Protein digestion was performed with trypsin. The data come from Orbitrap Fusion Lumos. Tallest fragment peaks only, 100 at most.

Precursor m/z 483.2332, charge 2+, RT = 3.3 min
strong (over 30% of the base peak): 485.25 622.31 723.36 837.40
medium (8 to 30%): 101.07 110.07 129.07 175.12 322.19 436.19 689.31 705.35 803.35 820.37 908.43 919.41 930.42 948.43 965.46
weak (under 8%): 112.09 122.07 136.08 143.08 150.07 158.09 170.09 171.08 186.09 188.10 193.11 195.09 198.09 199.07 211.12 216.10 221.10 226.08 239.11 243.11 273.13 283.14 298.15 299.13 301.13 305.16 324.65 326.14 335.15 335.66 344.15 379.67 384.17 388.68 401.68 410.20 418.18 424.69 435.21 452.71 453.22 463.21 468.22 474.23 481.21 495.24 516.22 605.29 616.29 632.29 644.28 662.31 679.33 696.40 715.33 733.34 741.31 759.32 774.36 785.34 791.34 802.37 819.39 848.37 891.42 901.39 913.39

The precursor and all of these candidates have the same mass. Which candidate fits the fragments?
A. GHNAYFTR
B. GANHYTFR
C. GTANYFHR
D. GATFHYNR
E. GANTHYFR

It's E: GANTHYFR. The b and y ion matches total 4 for A, 9 for B, 5 for C, 5 for D and 13 for E.

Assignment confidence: 99%
Explained peaks:
- 101.07: a2
- 110.07: immonium H
- 112.09: immonium R-NH3
- 129.07: b2
- 136.08: immonium Y
- 158.09: y1-NH3
- 175.12: y1
- 186.09: internal-AN
- 188.10: internal-NT-CO
- 198.09: internal-NT-H2O
- 211.12: internal-TH-CO
- 216.10: internal-NT
- 221.10: internal-TH-H2O
- 226.08: b3-NH3
- 239.11: internal-TH
- 243.11: b3
- 273.13: internal-HY-CO
- 301.13: internal-HY
- 305.16: y2-NH3
- 322.19: y2
- 326.14: b4-H2O
- 344.15: b4
- 410.20: y6-H2O++
- 453.22: a5
- 463.21: b5-H2O
- 468.22: y3-NH3
- 474.23: precursor-H2O++
- 481.21: b5
- 485.25: y3
- 516.22: internal-NTHY
- 605.29: y4-NH3
- 622.31: y4
- 644.28: b6
- 705.35: y5-H2O
- 723.36: y5
- 791.34: b7
- 819.39: y6-H2O
- 820.37: y6-NH3
- 837.40: y6
- 891.42: y7-NH3
- 908.43: y7
- 965.46: precursor